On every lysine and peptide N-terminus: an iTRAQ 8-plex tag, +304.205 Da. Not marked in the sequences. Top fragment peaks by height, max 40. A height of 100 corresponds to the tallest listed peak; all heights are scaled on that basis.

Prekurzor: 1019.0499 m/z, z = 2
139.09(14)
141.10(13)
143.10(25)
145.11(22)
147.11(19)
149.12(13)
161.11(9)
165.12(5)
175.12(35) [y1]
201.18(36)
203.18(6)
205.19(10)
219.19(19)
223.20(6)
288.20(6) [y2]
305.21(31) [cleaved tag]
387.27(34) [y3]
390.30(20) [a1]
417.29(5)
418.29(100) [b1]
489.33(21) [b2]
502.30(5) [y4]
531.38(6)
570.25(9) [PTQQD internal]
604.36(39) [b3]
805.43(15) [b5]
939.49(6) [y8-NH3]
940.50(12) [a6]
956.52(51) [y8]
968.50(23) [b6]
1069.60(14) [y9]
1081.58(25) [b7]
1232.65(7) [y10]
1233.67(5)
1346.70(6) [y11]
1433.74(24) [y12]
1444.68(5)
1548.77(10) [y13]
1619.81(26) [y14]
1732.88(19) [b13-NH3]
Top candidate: IADSNYLPTQQDVLR
Assignment confidence: 99%
PTMs: only the fixed ones
Elemental formula: C82[13C]7H145N24[15N]O29
Precursor error: +0.4 ppm
Bonds covered: 11 of 14
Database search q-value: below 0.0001
Protein match: Guanine nucleotide-binding protein subunit alpha (A0A3Q1EYS3)

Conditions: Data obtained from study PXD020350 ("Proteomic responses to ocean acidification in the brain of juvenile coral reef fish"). The sample derives from Acanthochromis polyacanthus. Sample conditions: material: whole brain; time: juvenile, 5 weeks old; extract: protein, tryptic peptides, SCX fractionated; mixed channels: control and elevated CO2 (short-term, long-term, inter-generational) for sensitive and tolerant parental phenotypes. Digestion of the proteins employed trypsin. The mass spectrometer was Q Exactive HF.